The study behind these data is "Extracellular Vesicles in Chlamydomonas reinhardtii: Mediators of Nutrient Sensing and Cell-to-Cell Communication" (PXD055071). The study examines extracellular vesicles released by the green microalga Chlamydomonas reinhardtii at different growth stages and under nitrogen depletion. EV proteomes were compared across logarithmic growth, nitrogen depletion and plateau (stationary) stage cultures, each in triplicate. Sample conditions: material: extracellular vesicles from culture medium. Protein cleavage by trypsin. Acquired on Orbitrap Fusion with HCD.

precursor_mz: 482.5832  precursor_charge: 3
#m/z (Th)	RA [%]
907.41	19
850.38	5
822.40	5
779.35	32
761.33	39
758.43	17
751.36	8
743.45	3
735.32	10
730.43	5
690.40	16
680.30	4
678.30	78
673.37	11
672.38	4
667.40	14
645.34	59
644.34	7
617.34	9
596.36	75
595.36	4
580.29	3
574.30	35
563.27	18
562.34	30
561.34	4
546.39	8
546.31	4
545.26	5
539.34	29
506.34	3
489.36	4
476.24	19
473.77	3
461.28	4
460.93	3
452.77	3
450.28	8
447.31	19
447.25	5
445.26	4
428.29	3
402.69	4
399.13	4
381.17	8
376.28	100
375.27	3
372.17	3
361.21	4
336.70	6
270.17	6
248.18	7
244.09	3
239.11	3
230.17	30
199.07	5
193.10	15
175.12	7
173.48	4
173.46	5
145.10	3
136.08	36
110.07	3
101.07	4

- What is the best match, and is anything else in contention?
  (+229.16)-MDSDTAGYK(+229.16), 99%

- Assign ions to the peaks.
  {"136.08": "imm Y", "230.17": "cleaved tag", "270.17": "y2++", "361.21": "b1", "376.28": "y1", "476.24": "b2", "539.34": "y2", "545.26": "b3-H2O", "563.27": "b3", "596.36": "y3", "667.40": "y4", "678.30": "b4", "761.33": "b5-H2O", "779.35": "b5", "850.38": "b6", "907.41": "b7"}

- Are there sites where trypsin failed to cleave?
  Missed sites: 0.